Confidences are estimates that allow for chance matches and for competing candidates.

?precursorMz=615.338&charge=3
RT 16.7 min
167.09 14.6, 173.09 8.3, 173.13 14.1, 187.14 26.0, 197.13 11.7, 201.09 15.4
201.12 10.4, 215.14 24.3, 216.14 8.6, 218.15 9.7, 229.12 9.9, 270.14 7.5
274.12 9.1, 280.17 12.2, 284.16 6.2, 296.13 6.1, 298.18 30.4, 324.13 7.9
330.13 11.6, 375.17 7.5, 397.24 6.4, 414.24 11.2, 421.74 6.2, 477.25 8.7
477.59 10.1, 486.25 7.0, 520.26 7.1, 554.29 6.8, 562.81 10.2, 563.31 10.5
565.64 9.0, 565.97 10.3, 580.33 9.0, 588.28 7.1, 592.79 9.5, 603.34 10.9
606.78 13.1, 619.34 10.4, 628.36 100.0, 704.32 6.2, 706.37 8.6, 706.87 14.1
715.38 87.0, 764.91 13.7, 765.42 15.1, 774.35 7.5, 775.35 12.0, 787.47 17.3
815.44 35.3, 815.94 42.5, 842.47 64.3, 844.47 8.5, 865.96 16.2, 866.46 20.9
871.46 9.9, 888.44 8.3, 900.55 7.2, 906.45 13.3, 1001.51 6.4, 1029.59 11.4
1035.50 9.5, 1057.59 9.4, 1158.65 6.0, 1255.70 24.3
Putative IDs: {"LTTVC[Propionamide]PTSKPQTQGLAK": 0.90}
Formula: C79H138N22O26S
Monoisotopic mass: 1842.9873 Da
Explained intensity: 63%
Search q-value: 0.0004
Protein match: Proto-oncogene tyrosine-protein kinase Src (SRC, P12931)
Position in protein: 244-260
Species: Homo sapiens
Measured neutral mass: 1842.992 Da
Annotation:
167.09 14.6 "?", 173.09 8.3 "?", 173.13 14.1 "?", 187.14 26.0 "a2+", 197.13 11.7 "b2-H2O+", 201.09 15.4 "?"
201.12 10.4 "y2-NH3+", 215.14 24.3 "b2+", 216.14 8.6 "int SK", 218.15 9.7 "y2+", 229.12 9.9 "?", 270.14 7.5 "?"
274.12 9.1 "int VC[Propionamide]", 280.17 12.2 "?", 284.16 6.2 "?", 296.13 6.1 "?", 298.18 30.4 "b3-H2O+", 324.13 7.9 "?"
330.13 11.6 "?", 375.17 7.5 "int TVC[Propionamide]", 397.24 6.4 "b4-H2O+", 414.24 11.2 "int PTSK", 421.74 6.2 "y8++", 477.25 8.7 "?"
477.59 10.1 "?", 486.25 7.0 "?", 520.26 7.1 "?", 554.29 6.8 "?", 562.81 10.2 "?", 563.31 10.5 "?"
565.64 9.0 "?", 565.97 10.3 "?", 580.33 9.0 "?", 588.28 7.1 "?", 592.79 9.5 "?", 603.34 10.9 "?"
606.78 13.1 "?", 619.34 10.4 "?", 628.36 100.0 "y12++", 704.32 6.2 "?", 706.37 8.6 "y13-H2O++", 706.87 14.1 "y13-NH3++"
715.38 87.0 "y13++", 764.91 13.7 "y14++", 765.42 15.1 "y14++ isotope", 774.35 7.5 "?", 775.35 12.0 "?", 787.47 17.3 "?"
815.44 35.3 "y15++", 815.94 42.5 "y15++ isotope", 842.47 64.3 "y8+", 844.47 8.5 "?", 865.96 16.2 "y16++", 866.46 20.9 "y16++ isotope"
871.46 9.9 "?", 888.44 8.3 "?", 900.55 7.2 "?", 906.45 13.3 "?", 1001.51 6.4 "?", 1029.59 11.4 "?"
1035.50 9.5 "?", 1057.59 9.4 "y10+", 1158.65 6.0 "y11+", 1255.70 24.3 "y12+"

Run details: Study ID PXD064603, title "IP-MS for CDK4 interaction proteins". The material is from Homo sapiens. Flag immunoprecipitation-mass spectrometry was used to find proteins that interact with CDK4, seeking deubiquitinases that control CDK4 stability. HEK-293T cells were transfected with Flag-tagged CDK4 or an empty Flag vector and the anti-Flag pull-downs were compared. Conditions of this sample: strain: HEK-293T; material: cells; genotype: Flag empty vector; treatment: anti-Flag immunoprecipitation; time: 48 h after transfection; extract: Flag M2-agarose pull-down, SDS-PAGE. The peptides come from proteins digested with trypsin. Which instrument and fragmentation? Orbitrap Fusion Lumos and HCD.